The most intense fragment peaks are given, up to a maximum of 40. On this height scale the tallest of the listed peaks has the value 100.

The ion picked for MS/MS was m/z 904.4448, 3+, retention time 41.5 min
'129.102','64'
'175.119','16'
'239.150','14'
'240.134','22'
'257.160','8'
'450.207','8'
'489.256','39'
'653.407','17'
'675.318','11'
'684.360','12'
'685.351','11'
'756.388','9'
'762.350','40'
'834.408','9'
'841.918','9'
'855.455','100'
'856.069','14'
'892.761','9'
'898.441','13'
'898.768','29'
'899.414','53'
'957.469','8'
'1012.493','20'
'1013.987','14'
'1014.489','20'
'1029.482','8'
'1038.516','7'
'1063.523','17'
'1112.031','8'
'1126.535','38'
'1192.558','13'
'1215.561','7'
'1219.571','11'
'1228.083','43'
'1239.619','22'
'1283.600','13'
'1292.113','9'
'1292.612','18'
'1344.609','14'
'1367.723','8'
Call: KQAEEVNTEWEKLNLHSADWQR (99%)
Modifications: none | Molecular formula: C118H179N35O39 | Taxon: Homo sapiens | Order taken from the database: N7-E9, A18-D19, W20-Q21
Peak labels: y(1) at 175.119, b(2)-H2O at 239.150, b(2)-NH3 at 240.134, b(2) at 257.160, y(7)++ at 450.207, y(3) at 489.256, y(5) at 675.318, y(11)++ at 684.360, b(6) at 685.351, y(6) at 762.350, y(13)++ at 841.918, parent-H2O+++ at 898.441, parent-NH3+++ at 898.768, y(7) at 899.414, y(8) at 1012.493, y(16)++ at 1013.987, y(16)++ isotope at 1014.489, b(9) at 1029.482, y(17)++ at 1063.523, b(19)++ at 1112.031, y(9) at 1126.535, y(19)++ at 1192.558, b(10) at 1215.561, y(20)-NH3++ at 1219.571, y(20)++ at 1228.083, y(10) at 1239.619, y(21)-NH3++ at 1283.600, y(21)++ at 1292.113, y(21)++ isotope at 1292.612, b(11) at 1344.609, y(11) at 1367.723

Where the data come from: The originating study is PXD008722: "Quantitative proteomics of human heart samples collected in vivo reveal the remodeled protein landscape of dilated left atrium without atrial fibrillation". Sample from Homo sapiens. Experimental condition: material: right atrium biopsy; clinical group: mitral valve regurgitation; fraction: 1. Proteolysis: trypsin. Tandem mass spectra were obtained on Q Exactive by means of HCD fragmentation.